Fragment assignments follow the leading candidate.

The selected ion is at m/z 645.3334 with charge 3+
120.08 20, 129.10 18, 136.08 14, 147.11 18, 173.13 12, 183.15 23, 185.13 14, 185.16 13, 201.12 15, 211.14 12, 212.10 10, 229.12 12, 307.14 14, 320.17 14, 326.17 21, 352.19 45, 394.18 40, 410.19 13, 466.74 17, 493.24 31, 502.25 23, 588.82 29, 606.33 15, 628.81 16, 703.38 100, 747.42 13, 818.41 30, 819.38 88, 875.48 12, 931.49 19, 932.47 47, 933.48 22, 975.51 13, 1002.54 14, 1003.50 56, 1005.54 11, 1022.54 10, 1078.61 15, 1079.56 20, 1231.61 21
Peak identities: 129.10 y1-H2O | 136.08 immonium Y | 147.11 y1 | 183.15 int PL-CO | 185.13 int LA | 201.12 int DL-CO | 211.14 int PL | 229.12 int DL | 307.14 y2 | 320.17 b2 | 326.17 int LDP | 352.19 y6^2+ | 394.18 y3 | 410.19 b6^2+ | 466.74 b7^2+ | 493.24 y4 | 502.25 b8^2+ | 606.33 y5 | 703.38 y6 | 818.41 y7 | 819.38 b6 | 931.49 y8 | 932.47 b7 | 975.51 a8 | 1002.54 y9 | 1003.50 b8 | 1231.61 b10
Suggested sequence: YRPTWDLALDPLVSC[Carbamidomethyl]K
Estimated probability: 0.99
Modified residues: carbamidomethylation on C15; Formula: C88H136N22O25S; Monoisotopic mass: 1932.9768 Da; Error: +0.8 ppm; Intensity explained: 79%; Neutral mass: 1932.978 Da; Stretches of unproven order: Y1-R2, P3-D6

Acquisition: Sample conditions: run type: standard. MS2 fragmentation method: HCD. These are synthetic peptides, not a digest.